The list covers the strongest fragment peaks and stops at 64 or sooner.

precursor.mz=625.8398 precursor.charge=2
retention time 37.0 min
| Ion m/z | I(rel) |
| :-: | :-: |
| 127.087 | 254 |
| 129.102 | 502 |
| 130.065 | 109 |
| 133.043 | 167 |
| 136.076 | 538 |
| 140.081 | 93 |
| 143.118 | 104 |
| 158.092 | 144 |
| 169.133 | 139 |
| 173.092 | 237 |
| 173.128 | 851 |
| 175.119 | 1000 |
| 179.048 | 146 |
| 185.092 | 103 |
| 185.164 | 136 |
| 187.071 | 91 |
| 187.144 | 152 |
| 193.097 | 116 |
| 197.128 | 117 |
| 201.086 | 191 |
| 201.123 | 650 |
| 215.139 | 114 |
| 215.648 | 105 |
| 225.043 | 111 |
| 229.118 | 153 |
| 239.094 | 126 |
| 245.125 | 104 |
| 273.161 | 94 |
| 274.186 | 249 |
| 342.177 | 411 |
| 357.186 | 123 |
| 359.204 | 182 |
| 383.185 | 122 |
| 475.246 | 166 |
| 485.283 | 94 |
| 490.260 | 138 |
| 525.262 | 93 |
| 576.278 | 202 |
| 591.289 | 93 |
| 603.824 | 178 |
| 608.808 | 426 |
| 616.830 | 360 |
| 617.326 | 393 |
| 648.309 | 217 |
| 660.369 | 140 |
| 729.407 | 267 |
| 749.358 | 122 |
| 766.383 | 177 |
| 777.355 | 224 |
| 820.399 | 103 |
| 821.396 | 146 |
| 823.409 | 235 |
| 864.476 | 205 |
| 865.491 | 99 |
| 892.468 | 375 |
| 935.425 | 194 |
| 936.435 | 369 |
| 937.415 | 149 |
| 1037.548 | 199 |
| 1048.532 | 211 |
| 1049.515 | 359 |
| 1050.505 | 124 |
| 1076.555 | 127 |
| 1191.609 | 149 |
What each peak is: 136.076 imm. Y, 158.092 y1-NH3, 175.119 y1, 245.125 y2-NH3, 342.177 y3-NH3, 359.204 y3, 485.283 b4, 616.830 precursor-H2O 2+, 617.326 precursor-NH3 2+, 729.407 b6, 749.358 y6-NH3, 766.383 y6, 823.409 y7, 864.476 a7, 892.468 b7, 1037.548 y9, 1076.555 b9
Peptide call: [+57.0215]-RTLGPFYPSR, likely
Precursor neutral mass: 1249.665 Da

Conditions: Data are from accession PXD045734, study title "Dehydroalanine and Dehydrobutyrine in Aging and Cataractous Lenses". Species of origin: Homo sapiens. Lens regions homogenized and split into water-soluble, urea-soluble and urea-insoluble fractions; reduced, alkylated, trypsin-digested, STAGE-tip cleaned; nanoLC C18 90-min gradient, Q Exactive Plus, data-dependent HCD MS/MS. Conditions of this sample: material: lens fiber cells; extract: urea-insoluble fraction; lens region: outer nucleus. Proteolysis: trypsin. Fragmentation mode: HCD.